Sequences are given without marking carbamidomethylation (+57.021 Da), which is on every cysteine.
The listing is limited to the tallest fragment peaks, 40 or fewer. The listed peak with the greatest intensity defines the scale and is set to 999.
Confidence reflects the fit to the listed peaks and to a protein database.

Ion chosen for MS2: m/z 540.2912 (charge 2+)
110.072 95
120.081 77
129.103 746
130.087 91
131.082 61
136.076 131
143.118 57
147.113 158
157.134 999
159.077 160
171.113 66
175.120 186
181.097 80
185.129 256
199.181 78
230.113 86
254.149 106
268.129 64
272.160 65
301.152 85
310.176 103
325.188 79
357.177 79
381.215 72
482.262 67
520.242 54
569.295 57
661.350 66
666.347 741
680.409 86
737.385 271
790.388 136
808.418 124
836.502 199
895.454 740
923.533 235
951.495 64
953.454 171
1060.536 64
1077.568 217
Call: AISAAPSTAYK
P(correct): 99%
Elemental formula: C48H78N12O16 | Monoisotopic mass: 1078.5659 Da | Precursor mass error: +1.8 ppm | Explained intensity: 72% | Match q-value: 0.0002 | Stretches of unproven order: A1-I2
Assignments:
| m/z | ion |
|---|---|
| 147.113 | y1 |
| 310.176 | y2 |
| 381.215 | y3 |
| 482.262 | y4 |
| 569.295 | y5 |
| 666.347 | y6 |
| 737.385 | y7 |
| 808.418 | y8 |
| 895.454 | y9 |
| 185.129 | b2 |
| 272.160 | b3 |
| 129.103 | y1-H2O |
| 130.087 | y1-NH3 |
| 254.149 | b3-H2O |
| 325.188 | b4-H2O |
| 157.134 | a2 |
| 131.082 | int SA-CO |
| 159.077 | int SA |
| 230.113 | int SAA |
| 357.177 | int APST |
| 520.242 | int PSTAY |
| 136.076 | imm Y |

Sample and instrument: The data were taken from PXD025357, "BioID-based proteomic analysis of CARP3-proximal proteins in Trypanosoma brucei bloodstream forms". organism=Trypanosoma brucei. Sample conditions: material: cells; time: bloodstream form. The peptides result from digestion with trypsin. MS used: Q Exactive. Peaks come from MaxQuant's processed lists, in which most multiply charged fragments are given as 1+.